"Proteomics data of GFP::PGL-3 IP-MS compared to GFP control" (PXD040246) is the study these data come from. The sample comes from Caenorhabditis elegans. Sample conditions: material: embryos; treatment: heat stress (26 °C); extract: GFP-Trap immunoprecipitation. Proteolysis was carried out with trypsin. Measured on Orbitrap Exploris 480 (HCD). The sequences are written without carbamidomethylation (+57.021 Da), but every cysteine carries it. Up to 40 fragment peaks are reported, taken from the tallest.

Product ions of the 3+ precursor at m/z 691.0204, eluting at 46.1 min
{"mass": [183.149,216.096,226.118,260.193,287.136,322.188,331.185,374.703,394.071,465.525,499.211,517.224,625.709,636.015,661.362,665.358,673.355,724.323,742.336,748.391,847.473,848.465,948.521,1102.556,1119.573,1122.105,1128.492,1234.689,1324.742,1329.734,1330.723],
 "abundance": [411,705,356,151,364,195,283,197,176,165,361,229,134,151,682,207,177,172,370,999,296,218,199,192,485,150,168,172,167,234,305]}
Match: SQATEPQPIGNTVSPLEFR (99%)
Molecular formula: C90H143N25O31 | Backbone bonds with an ion: 11 of 18 | From protein: LIM domain-binding protein 1 (ldb-1, G5EEL0) | Location: 47-65 | Species: Caenorhabditis elegans | Residues whose order the peaks leave open: S1-Q2, T4-E5, P6-Q7, P8-I9, G10-N11, P15-L16, F18-R19
Interpreted peaks: 748.391: y6 | 216.096: b2 | 661.362: y5 | 1119.573: y10 | 742.336: b7 | 287.136: b3 | 499.211: b5-H2O | 226.118: y3^2 | 847.473: y7 | 331.185: y5^2 | 1329.734: y12 | 517.224: b5 | 665.358: y12^2 | 948.521: y8 | 374.703: y6^2 | 322.188: y2 | 1102.556: y10-NH3 | 724.323: b7-H2O